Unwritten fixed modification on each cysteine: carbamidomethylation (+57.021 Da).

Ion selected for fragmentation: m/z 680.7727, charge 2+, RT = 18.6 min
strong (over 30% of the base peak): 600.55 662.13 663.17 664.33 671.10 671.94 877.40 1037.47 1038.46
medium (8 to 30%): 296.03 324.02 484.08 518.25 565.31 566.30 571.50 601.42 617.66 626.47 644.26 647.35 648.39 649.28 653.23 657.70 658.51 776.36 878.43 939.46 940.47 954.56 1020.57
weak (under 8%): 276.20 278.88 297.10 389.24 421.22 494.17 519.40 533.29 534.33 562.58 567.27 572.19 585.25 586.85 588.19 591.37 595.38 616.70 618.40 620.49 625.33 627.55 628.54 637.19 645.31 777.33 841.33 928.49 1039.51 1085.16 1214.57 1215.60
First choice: CYCTEEELEK [99%]
Precursor mass error: -1.0 ppm
Backbone bonds with an ion: 9 of 9
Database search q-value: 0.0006
Protein's organism: Bacillus subtilis
Precursor neutral mass: 1359.531 Da
Order not shown by the fragments: none
Peak annotations: y2 = 276.20, a2 = 296.03, b2 = 324.02, y3 = 389.24, b3 = 484.08, y4 = 518.25, b4 = 585.25, y9²⁺ = 600.55, y5 = 647.35, y5 M+1 = 648.39, p-H2O²⁺ = 671.94, y6 = 776.36, y6 M+1 = 777.33, y7 = 877.40, y7 M+1 = 878.43, y8 = 1037.47, y8 M+1 = 1038.46, b9 = 1214.57, b9 M+1 = 1215.60

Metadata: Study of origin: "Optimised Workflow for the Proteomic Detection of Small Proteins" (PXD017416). Species sampled: Bacillus subtilis subsp. subtilis str. 168. The peptides come from proteins digested with trypsin. Fragmented by CID. Fragment masses are of low resolution, good to about 0.5 m/z.